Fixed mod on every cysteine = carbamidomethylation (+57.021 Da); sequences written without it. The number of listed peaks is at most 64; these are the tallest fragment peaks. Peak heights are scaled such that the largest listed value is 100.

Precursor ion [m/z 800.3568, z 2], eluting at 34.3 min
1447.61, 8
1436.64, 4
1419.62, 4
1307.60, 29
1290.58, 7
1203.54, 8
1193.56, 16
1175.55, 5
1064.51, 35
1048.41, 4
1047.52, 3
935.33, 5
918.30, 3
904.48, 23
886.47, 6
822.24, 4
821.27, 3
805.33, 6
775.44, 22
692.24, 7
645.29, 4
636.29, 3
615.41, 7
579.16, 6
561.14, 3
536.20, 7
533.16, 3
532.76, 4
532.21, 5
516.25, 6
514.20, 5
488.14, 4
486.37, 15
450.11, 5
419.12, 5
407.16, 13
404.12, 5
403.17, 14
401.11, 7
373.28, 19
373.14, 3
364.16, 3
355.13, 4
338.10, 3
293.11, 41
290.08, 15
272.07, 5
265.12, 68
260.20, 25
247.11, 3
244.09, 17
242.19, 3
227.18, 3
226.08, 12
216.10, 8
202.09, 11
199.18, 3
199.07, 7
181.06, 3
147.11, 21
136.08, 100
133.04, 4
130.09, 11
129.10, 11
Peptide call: YENECECQ(+0.98)LLLK
Certainty: secure, 99%
Error: +2.1 ppm
Matched intensity: 87%
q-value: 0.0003
Organism: Homo sapiens
Order taken from the database: none
Assignments:
1447.61, 8 [unassigned]
1436.64, 4 [y11]
1419.62, 4 [y11-NH3]
1307.60, 29 [y10]
1290.58, 7 [y10-NH3]
1203.54, 8 [unassigned]
1193.56, 16 [y9]
1175.55, 5 [y9-H2O]
1064.51, 35 [y8]
1048.41, 4 [unassigned]
1047.52, 3 [unassigned]
935.33, 5 [unassigned]
918.30, 3 [unassigned]
904.48, 23 [y7]
886.47, 6 [y7-H2O]
822.24, 4 [unassigned]
821.27, 3 [unassigned]
805.33, 6 [unassigned]
775.44, 22 [y6]
692.24, 7 [unassigned]
645.29, 4 [y10-H2O^2+]
636.29, 3 [unassigned]
615.41, 7 [y5]
579.16, 6 [internal ECEC]
561.14, 3 [unassigned]
536.20, 7 [b4]
533.16, 3 [unassigned]
532.76, 4 [y8^2+]
532.21, 5 [internal ECQ(+0.98)L]
516.25, 6 [internal CQ(+0.98)LL]
514.20, 5 [unassigned]
488.14, 4 [unassigned]
486.37, 15 [y4]
450.11, 5 [internal CEC]
419.12, 5 [internal ECE]
407.16, 13 [b3]
404.12, 5 [internal NEC]
403.17, 14 [internal CQ(+0.98)L]
401.11, 7 [internal ECE-H2O]
373.28, 19 [y3]
373.14, 3 [internal ENE]
364.16, 3 [unassigned]
355.13, 4 [internal ENE-H2O]
338.10, 3 [unassigned]
293.11, 41 [b2]
290.08, 15 [internal EC]
272.07, 5 [internal EC-H2O]
265.12, 68 [a2]
260.20, 25 [y2]
247.11, 3 [unassigned]
244.09, 17 [internal EN]
242.19, 3 [y2-H2O]
227.18, 3 [internal LL]
226.08, 12 [internal EN-H2O]
216.10, 8 [internal EN-CO]
202.09, 11 [unassigned]
199.18, 3 [internal LL-CO]
199.07, 7 [unassigned]
181.06, 3 [unassigned]
147.11, 21 [y1]
136.08, 100 [Imm-Y]
133.04, 4 [Imm-C(cam)]
130.09, 11 [y1-NH3]
129.10, 11 [y1-H2O]

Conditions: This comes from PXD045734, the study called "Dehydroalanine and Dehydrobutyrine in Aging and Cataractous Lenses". Sample organism: Homo sapiens. Enzyme used for proteolysis: trypsin. Instrument used: Q Exactive. Fragmentation used: HCD.